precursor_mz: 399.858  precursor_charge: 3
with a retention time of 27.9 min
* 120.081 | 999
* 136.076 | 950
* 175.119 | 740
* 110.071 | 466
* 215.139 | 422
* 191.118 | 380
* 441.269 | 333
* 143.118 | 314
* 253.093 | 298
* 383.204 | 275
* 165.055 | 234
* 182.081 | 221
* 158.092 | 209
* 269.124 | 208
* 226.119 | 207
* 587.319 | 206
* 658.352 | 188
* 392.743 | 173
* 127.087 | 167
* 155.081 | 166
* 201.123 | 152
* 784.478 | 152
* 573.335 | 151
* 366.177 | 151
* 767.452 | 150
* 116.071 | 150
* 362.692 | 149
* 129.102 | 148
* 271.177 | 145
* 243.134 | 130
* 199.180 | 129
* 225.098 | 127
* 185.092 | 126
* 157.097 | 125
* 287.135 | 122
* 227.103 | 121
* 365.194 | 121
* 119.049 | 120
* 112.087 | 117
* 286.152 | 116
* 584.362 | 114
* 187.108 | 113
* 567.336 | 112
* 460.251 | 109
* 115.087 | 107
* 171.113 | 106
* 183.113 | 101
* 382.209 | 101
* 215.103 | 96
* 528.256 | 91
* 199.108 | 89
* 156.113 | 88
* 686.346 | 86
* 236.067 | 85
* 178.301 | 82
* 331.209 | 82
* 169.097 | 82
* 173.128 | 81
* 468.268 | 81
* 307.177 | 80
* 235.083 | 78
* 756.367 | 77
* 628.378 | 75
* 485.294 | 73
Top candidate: LDHKFDLM[+15.9949]Y [30%]
Measured neutral mass: 1196.552 Da
Explained peaks:
m/z 110.071: imm(H)
m/z 120.081: imm(F)
m/z 136.076: imm(Y)
m/z 182.081: y1
m/z 201.123: a2
m/z 366.177: b3
m/z 528.256: int DHKF
m/z 756.367: b6

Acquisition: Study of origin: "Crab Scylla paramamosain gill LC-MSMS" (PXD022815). Sample: Scylla paramamosain. Gill proteins extracted with 8 M urea and sonication, cleaned up, separated by SDS-PAGE in five fractions, in-gel trypsin digestion, fractions pooled; C18 nanoLC with 194 min gradient on Orbitrap Fusion Lumos, DDA HCD; MaxQuant LFQ. Digest: trypsin. Fragment spectra were generated by HCD and measured on Orbitrap Fusion Lumos.